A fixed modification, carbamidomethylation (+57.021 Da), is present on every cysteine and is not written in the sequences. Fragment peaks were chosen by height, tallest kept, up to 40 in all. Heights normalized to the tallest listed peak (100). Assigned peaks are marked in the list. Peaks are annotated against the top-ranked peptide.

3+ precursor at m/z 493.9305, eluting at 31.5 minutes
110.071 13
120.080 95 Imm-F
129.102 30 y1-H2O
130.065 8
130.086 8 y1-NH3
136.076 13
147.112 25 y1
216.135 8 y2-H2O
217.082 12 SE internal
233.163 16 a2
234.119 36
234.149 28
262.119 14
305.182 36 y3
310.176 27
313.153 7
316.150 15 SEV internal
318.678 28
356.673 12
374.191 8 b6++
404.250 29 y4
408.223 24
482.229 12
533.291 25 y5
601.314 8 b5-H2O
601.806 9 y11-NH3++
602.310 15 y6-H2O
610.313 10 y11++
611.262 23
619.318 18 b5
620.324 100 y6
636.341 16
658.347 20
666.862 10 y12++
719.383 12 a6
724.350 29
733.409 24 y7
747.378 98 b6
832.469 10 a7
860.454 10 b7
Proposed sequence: FLRDSQLSEVASK (prob. 0.99)
Modified residues: none
Chemical formula: C64H106N18O22
Calculated mass: 1478.7729 Da
Explained intensity: 67%
Protein: Nucleolar and coiled-body phosphoprotein 1 (Nolc1, E9Q5C9)
Taxon: Mus musculus

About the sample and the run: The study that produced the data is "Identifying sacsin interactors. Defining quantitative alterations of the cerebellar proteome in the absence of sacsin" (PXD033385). Species in the dataset: Homo sapiens and Mus musculus. For digestion, trypsin was used. Fragmentation method: HCD.